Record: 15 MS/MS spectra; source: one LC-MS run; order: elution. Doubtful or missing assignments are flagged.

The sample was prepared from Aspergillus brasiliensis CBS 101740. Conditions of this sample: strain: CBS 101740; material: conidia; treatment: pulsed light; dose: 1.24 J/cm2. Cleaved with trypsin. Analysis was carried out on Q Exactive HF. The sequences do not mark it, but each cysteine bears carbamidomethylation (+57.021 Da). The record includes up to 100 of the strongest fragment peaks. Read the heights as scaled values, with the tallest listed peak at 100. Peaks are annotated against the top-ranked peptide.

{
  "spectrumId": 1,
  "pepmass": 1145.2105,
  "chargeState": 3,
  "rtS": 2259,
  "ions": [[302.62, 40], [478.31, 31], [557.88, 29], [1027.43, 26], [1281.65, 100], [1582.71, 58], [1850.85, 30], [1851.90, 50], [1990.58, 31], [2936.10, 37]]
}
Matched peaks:
- 1582.71: b14
- 1851.90: b16
First choice: LVGYNTDWQGM(ox)TLSLRNAGVYGCSGDASAVVVG (tentative) / LVGYNTDW(ox)QGMTLSLRNAGVYGCSGDASAVVVG (doubtful)
Positional isomers that this scan does not fully resolve.
Precursor neutral mass: 3432.610 Da

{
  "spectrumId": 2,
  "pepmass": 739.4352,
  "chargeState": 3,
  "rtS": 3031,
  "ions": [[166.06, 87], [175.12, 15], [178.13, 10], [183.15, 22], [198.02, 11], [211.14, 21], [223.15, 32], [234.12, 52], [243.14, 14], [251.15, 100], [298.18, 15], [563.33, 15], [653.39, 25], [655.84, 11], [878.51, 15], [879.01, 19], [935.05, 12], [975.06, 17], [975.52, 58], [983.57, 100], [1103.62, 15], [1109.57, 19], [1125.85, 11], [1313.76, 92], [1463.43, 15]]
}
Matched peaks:
- 175.12: y1
- 563.33: y4
- 975.52: y8
- 1103.62: y9
- 1313.76: y11
- 878.51: y15(2+)
- 935.05: y16(2+)
- 983.57: y17(2+)
- 251.15: b2
- 975.06: y17-NH3(2+)
- 223.15: a2
- 183.15: internal PL-CO
- 211.14: internal PL
- 243.14: internal NK
- 298.18: internal PLS
- 653.39: internal PLSINK
- 879.01: y15(2+) iso1
First choice: IHPLSINKPLKPLSDW(kyn)VVR (tentative)
Precursor neutral mass: 2215.284 Da

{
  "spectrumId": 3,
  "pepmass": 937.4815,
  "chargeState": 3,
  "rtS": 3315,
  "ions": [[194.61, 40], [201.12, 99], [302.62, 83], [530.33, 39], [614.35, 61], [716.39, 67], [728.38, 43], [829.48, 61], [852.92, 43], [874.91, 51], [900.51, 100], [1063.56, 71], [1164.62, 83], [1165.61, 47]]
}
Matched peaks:
- 530.33: y5
- 716.39: y7
- 829.48: y8
- 900.51: y9
- 1063.56: y10
- 1164.62: y11
- 201.12: b2
- 614.35: b6
- 728.38: b7
First choice: SLADKVNKPESQDAYTYALADVANVK (fairly confident)
Matched intensity: 70%
Source protein: PCI domain-containing protein (ASPBRDRAFT_194194, A0A1L9UNM1)
Organism: Aspergillus brasiliensis
Precursor neutral mass: 2809.423 Da

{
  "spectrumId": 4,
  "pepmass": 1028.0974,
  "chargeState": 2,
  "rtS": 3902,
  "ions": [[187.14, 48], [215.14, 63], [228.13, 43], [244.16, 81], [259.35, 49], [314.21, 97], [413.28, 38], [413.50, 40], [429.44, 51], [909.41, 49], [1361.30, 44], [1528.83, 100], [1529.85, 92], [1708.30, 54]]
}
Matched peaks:
- 244.16: y2
- 1528.83: y14
- 215.14: b2
- 314.21: b3
- 413.28: b4
- 187.14: a2
First choice: TIVVIGTVTDDNRLLTVPK selected as M+1 (fairly confident)
Matched intensity: 50%
Source protein: Large ribosomal subunit protein uL15/eL18 domain-containing protein (ASPBRDRAFT_186957, A0A1L9U752)
Organism: Aspergillus brasiliensis
Precursor neutral mass: 2054.180 Da (M+1 peak)

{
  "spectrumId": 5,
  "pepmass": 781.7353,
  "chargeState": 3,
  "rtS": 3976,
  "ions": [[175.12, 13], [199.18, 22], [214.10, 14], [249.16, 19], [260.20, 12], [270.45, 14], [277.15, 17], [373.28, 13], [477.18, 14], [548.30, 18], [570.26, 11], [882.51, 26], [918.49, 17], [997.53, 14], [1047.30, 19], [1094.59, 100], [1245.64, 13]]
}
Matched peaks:
- 175.12: y1
- 882.51: y8
- 1094.59: y10
- 277.15: b2
- 249.16: a2
First choice: IYAENPDQGFIPDSGTLLHVR selected as M+1 (fairly confident)
Matched intensity: 49%
Source protein: Lipoyl-binding domain-containing protein (ASPBRDRAFT_42219, A0A1L9ULN3)
Organism: Aspergillus brasiliensis
Precursor neutral mass: 2342.184 Da (M+1 peak)

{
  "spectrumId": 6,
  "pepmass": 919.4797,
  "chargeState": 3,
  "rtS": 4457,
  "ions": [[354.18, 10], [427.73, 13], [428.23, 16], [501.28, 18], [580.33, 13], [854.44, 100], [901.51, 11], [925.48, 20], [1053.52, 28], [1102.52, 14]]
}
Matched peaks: none
First choice: unassigned
Precursor neutral mass: 2755.417 Da

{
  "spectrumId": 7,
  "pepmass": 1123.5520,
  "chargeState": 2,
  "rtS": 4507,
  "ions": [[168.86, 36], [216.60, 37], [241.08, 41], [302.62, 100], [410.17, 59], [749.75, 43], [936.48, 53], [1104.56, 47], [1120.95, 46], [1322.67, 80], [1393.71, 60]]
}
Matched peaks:
- 936.48: y9
- 1322.67: y13
- 1393.71: y14
- 410.17: b3
First choice: VYM(ox)VDDIAGIESSGLAQAYAR selected as M+1 (tentative)
Precursor neutral mass: 2245.089 Da (M+1 peak)

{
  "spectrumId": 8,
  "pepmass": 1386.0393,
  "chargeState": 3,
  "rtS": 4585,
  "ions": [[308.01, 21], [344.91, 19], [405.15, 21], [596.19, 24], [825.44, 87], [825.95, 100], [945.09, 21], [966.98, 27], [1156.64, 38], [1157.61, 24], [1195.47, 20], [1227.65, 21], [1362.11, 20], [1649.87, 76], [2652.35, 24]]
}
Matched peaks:
- 1156.64: y11
- 1227.65: y12
- 1649.87: y16
- 825.44: y16(2+)
- 825.95: y16(2+) iso1
First choice: GNNYAYLVTDEPTKESVIIDPANPPEVAPTLQSQINAGK selected as M+2 (tentative)
Precursor neutral mass: 4155.096 Da (M+2 peak)

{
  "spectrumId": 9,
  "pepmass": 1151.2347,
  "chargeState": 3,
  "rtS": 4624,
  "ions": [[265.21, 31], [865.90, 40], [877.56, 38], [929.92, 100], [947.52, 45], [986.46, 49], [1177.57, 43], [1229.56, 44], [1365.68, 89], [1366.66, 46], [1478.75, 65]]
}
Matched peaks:
- 947.52: y10
- 1365.68: y14
- 1478.75: y15
- 1229.56: b11
- 929.92: b17(2+)
- 986.46: b18(2+)
First choice: RGETHM(ox)AVSMLQEATAEILSTETSATQLSAAAK selected as M+2 (doubtful)
Precursor neutral mass: 3450.682 Da (M+2 peak)

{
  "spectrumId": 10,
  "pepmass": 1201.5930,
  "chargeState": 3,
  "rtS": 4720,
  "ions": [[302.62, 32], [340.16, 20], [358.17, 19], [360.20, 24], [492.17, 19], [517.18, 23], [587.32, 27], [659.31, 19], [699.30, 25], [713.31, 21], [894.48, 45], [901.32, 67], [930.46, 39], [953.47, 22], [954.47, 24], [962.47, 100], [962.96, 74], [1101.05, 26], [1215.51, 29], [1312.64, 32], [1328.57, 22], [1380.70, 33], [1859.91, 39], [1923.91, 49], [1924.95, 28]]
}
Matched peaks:
- 360.20: y4
- 587.32: y6
- 894.48: y9
- 1380.70: y14
- 1923.91: y19
- 962.47: y19(2+)
- 358.17: b4
- 930.46: y19-CH4SO(2+)
- 953.47: y19-H2O(2+)
- 340.16: b4-H2O
First choice: TAQGYTELDASSLAVGLPEGLM(ox)GNSEVGHLNIGAGR selected as M+2 (tentative)
Precursor neutral mass: 3601.757 Da (M+2 peak)

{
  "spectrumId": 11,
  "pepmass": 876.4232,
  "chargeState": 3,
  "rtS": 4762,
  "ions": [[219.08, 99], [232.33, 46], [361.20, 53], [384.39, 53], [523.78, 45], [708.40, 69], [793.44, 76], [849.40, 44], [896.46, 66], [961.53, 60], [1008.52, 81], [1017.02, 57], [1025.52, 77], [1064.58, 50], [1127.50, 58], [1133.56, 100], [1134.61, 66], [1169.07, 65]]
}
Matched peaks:
- 361.20: y2
- 1169.07: y20(2+)
- 219.08: b2
- 1133.56: b21(2+)
First choice: M(ox)AAAGCQLLNWAAVAAEIHRDWR selected as M+1 (doubtful) / M(ox)AAAGCQLLN(deam)WAAVAAEIHRDWR (doubtful) / M(ox)AAAGCQ(deam)LLNWAAVAAEIHRDWR (doubtful)
Either deamidation, or the instrument picked a heavier isotope.
Precursor neutral mass: 2626.248 Da (M+1 peak)

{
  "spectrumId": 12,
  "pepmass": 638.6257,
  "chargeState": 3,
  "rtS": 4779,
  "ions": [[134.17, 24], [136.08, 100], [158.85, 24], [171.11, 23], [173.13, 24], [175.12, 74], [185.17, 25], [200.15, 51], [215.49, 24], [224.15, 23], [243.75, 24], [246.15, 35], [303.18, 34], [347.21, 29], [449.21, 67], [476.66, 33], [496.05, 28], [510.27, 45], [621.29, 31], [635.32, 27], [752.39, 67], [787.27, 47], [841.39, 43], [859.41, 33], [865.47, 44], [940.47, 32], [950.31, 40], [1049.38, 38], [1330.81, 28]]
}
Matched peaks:
- 175.12: y1
- 246.15: y2
- 347.21: y3
- 510.27: y4
- 752.39: y6
- 865.47: y7
- 787.27: b6
- 950.31: b7
- 1049.38: b8
- 136.08: imm(Y)
First choice: DRYLDAYVLLEYTAR and an iron(III) ion in place of three protons (+52.911 Da), position not fixed by the fragments (fairly confident)
Source protein: Nephrocystin 3-like N-terminal domain-containing protein (ASPBRDRAFT_162737, A0A1L9U5M6)
Organism: Aspergillus brasiliensis
Precursor neutral mass: 1912.855 Da

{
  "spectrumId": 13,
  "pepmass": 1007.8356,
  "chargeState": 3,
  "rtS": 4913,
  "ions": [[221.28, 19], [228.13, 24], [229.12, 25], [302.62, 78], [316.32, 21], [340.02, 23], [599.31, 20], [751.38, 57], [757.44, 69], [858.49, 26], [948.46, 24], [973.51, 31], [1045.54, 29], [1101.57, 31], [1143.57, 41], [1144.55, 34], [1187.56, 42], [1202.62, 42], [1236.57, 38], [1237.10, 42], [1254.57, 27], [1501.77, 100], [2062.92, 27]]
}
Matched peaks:
- 757.44: y7
- 858.49: y8
- 973.51: y9
- 1101.57: y10
- 1202.62: y11
- 1501.77: y14
- 751.38: y14(2+)
- 228.13: internal LN
First choice: AESLNGCEIFNIVAPTTTQDTPSIELAK selected as M+2 (doubtful) / AESLN(deam)GCEIFNIVAPTTTQDTPSIELAK selected as M+1 (doubtful) / AESLNGCEIFN(deam)IVAPTTTQDTPSIELAK selected as M+1 (doubtful)
Either deamidation, or the instrument picked a heavier isotope.
Precursor neutral mass: 3020.485 Da (M+2 peak)

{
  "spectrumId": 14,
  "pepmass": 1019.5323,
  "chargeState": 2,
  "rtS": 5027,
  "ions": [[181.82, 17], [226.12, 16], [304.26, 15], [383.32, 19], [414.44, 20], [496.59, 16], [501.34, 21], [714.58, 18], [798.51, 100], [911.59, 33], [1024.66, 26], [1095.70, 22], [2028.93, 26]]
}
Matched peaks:
- 501.34: y4
- 798.51: y7
- 911.59: y8
- 1024.66: y9
- 1095.70: y10
First choice: ESSEM(ox)FSQALLPSLLQLK selected as M+1 (fairly confident)
Matched intensity: 58%
Source protein: Saccharopine dehydrogenase [NAD(+), L-lysine-forming] (ASPBRDRAFT_51745, A0A1L9UWK4)
Organism: Aspergillus brasiliensis
Precursor neutral mass: 2037.050 Da (M+1 peak)

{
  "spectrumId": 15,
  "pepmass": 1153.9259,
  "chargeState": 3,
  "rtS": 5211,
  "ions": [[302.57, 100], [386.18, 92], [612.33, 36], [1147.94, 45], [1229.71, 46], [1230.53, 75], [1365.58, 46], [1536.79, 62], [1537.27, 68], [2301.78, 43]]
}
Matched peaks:
- 1536.79: y27(2+)
- 386.18: b3
- 1230.53: b11
First choice: TFHNTVDNSDVLFDFSKNFLTEETLALLVK selected as M+2 (tentative)
Precursor neutral mass: 3458.756 Da (M+2 peak)